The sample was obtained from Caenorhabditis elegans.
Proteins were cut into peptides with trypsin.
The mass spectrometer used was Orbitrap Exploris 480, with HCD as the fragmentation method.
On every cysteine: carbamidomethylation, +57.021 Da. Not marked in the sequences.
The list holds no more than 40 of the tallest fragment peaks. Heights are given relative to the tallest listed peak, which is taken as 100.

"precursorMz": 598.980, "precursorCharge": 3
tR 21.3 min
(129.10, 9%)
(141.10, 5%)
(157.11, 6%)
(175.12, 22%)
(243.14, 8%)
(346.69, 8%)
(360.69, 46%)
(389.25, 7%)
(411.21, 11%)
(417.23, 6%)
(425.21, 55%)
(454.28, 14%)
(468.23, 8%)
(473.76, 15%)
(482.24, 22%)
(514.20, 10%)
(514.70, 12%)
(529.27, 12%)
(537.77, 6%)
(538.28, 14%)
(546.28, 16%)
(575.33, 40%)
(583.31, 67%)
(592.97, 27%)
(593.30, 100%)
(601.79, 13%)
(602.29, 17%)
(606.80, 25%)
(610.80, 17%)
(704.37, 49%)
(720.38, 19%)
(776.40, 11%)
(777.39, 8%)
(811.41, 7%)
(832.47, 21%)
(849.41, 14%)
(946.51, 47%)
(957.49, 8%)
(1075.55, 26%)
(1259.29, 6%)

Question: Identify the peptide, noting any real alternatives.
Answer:
1. RSPIEHENKEWTLR (0.99)

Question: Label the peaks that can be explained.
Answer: 157.11 y1-H2O; 175.12 y1; 243.14 int. NK; 360.69 b6++; 389.25 y3; 425.21 b7++; 454.28 b4; 473.76 y7++; 482.24 b8++; 529.27 y8-H2O++; 537.77 b9-NH3++; 538.28 y8++; 546.28 b9++; 575.33 y4; 583.31 b5; 592.97 precursor-H2O+++; 593.30 precursor-NH3+++; 601.79 b10-H2O++; 602.29 b10-NH3++; 606.80 y9++; 610.80 b10++; 704.37 y5; 720.38 b6; 776.40 y12++; 811.41 y13-NH3++; 832.47 y6; 849.41 b7; 946.51 y7; 1075.55 y8